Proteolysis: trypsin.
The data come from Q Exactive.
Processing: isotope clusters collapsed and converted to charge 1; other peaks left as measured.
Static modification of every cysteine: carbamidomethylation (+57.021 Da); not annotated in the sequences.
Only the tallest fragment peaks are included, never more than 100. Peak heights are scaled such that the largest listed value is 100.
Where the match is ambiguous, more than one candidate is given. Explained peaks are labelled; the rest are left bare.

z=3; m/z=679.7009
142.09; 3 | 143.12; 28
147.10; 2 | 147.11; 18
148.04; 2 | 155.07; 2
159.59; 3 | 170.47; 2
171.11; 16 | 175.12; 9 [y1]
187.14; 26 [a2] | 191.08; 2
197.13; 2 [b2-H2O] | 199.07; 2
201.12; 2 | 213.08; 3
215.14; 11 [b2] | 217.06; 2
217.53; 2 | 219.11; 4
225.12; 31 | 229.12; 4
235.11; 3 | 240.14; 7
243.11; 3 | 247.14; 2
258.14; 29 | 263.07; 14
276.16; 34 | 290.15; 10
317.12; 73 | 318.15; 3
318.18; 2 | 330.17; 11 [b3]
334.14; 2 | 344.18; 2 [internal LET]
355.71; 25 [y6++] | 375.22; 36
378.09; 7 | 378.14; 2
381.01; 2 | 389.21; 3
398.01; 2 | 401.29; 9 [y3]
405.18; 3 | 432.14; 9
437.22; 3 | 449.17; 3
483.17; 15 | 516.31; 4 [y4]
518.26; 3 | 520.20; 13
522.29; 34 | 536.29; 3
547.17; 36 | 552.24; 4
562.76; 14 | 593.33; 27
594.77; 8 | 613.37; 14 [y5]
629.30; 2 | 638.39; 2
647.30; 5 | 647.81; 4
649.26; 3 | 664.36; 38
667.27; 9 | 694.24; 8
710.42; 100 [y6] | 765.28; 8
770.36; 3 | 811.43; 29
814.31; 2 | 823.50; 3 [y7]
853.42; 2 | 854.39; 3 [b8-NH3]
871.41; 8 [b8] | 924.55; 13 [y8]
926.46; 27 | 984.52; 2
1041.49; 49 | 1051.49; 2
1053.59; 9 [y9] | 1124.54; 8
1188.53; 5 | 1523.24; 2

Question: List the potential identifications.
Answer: TLDLGENQLETLPPDLLR
Est. probability: 99%
Alternatives: none

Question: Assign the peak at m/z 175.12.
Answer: mz=175.12; ion=y1; description=the last residue (R), charge 1+

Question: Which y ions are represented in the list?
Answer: y1, y3, y4, y5, y6, y7, y8 and y9.

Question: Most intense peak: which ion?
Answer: m/z 710.42 is assigned as y6, that is, the last 6 residues (PPDLLR), charge 1+.

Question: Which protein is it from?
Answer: Leucine-rich alpha-2-glycoprotein (LRG1, P02750), residues 192 to 209.